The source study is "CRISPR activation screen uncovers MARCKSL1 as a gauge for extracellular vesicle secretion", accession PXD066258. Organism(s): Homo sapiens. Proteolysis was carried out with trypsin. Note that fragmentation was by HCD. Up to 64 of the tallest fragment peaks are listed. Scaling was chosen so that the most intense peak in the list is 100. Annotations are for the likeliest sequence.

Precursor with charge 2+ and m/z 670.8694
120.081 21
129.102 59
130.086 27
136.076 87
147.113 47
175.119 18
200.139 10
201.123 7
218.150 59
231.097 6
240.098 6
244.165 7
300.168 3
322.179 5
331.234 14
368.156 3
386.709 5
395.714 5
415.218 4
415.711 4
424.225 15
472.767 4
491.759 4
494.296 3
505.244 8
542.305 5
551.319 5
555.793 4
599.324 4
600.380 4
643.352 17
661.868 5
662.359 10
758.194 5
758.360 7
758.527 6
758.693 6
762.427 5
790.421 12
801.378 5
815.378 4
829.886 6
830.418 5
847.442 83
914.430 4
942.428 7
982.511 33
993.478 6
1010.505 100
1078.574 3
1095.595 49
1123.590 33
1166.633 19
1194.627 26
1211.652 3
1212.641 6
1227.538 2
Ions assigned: y1+ +K at 147.113 | y2+ +A at 218.150 | y3+ +I at 331.234 | y4+ +Y at 494.296 | y5+ +G at 551.319 | b5+ at 542.305 | b6+ +T at 643.352 | b6++ at 322.179 | b7+ +F at 790.421 | b7++ at 395.714 | b8+ +G at 847.442 | b8++ at 424.225 | b9+ +Y at 1010.505 | b10+ +I at 1123.590 | b11+ +A at 1194.627 | y1-H2O+ at 129.102 | y1-NH3+ at 130.086 | y2-H2O+ at 200.139 | y2-NH3+ at 201.123 | b7-H2O++ at 386.709 | b8-NH3+ at 830.418 | b8-H2O++ at 415.218 | b8-NH3++ at 415.711 | b9-NH3+ at 993.478 | a7+ at 762.427 | a9+ at 982.511 | a10+ at 1095.595 | a11+ at 1166.633 | precursor-H2O++ at 661.868 | precursor-NH3++ at 662.359 | F immonium at 120.081 | Y immonium at 136.076
Leading candidate: RATVNTFGYIAK (0.99)
Modified residues: none
Elemental formula: C61H97N17O17
Monoisotopic mass: 1339.7248 Da
Share of listed intensity explained: 85%
Cleavages seen: 7 of 11
Species: Homo sapiens
Residues the ladder does not order: R1-N5